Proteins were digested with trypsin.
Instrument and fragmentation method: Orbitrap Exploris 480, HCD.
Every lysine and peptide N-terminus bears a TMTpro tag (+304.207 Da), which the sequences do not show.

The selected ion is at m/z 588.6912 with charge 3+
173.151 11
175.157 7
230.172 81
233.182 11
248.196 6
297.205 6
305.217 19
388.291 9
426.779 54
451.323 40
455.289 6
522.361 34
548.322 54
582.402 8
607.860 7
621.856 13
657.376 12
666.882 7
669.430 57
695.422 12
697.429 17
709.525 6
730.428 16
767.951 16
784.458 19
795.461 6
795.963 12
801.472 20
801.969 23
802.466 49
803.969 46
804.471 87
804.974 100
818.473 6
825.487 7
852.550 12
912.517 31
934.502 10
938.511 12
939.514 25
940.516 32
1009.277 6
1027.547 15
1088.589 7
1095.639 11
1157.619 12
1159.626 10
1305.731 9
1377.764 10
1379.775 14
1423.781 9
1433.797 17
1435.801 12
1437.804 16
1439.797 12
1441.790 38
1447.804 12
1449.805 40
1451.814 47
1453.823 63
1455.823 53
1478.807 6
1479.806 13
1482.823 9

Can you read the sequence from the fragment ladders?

The 3+ precursor at m/z 588.6912 corresponds to a neutral mass of 1763.052 Da.

For the y series, read from the C-terminus and start from water plus a proton (19.018):
y1 451.323: +432.305 = K(+304.21)
y2 522.361: +71.038 = A
y3 669.430: +147.069 = F
y4 784.458: +115.028 = D
y 912.517: +128.059 = a gap consistent with Q, or A + G
y 1027.547: +115.030 = D
Mass difference, last y ion to MH+: 736.51 = K(+304.21) with the terminal +304.21

b series read N-terminus first; origin at a proton (1.007):
b2 852.550: +851.543 = a gap consistent with D + K(+304.21), after taking off the terminal +304.21
b 1095.639: +243.089 = a gap consistent with D + Q, or E + N, or G + W
Delta (MH+ - H2O - last b): 650.41 = a stretch of undetermined residues

Sequence with mass gaps: KD{128.059}DFAK.

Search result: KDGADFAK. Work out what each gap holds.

The gap of 128.059 is GA, calculated 128.059.
Whole peptide: calculated 1763.040 Da, measured 1763.052.

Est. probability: 0.99
Annotated peaks: 305.217 = cleaved tag, 426.779 = b_2++, 451.323 = y_1+, 455.289 = b_3++, 522.361 = y_2+, 548.322 = b_5++, 621.856 = b_6++, 657.376 = b_7++, 669.430 = y_3+, 709.525 = a_1+, 784.458 = y_4+, 852.550 = b_2+, 912.517 = y_6+, 1027.547 = y_7+, 1095.639 = b_5+